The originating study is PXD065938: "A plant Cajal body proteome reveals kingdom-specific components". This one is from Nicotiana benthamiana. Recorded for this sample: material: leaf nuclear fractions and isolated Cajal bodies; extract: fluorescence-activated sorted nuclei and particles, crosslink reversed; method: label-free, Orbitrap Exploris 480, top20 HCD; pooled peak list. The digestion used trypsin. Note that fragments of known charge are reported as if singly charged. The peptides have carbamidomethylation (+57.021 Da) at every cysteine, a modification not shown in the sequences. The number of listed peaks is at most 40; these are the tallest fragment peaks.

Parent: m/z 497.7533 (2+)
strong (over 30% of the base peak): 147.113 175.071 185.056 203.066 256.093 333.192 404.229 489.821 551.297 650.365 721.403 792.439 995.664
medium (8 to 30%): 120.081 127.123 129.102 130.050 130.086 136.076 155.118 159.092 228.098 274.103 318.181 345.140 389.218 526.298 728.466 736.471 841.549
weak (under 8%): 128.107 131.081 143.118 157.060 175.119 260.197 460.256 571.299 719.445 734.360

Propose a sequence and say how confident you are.
DSAAVFAWK (99%)

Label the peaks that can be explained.
120.081 -> immonium F, 129.102 -> y1-18, 130.086 -> y1-17, 147.113 -> y1, 159.092 -> immonium W, 175.071 -> a2, 185.056 -> b2-18, 203.066 -> b2, 256.093 -> b3-18, 274.103 -> b3, 318.181 -> internal AVF, 333.192 -> y2, 345.140 -> b4, 389.218 -> internal AAVF, 404.229 -> y3, 551.297 -> y4, 650.365 -> y5, 721.403 -> y6, 792.439 -> y7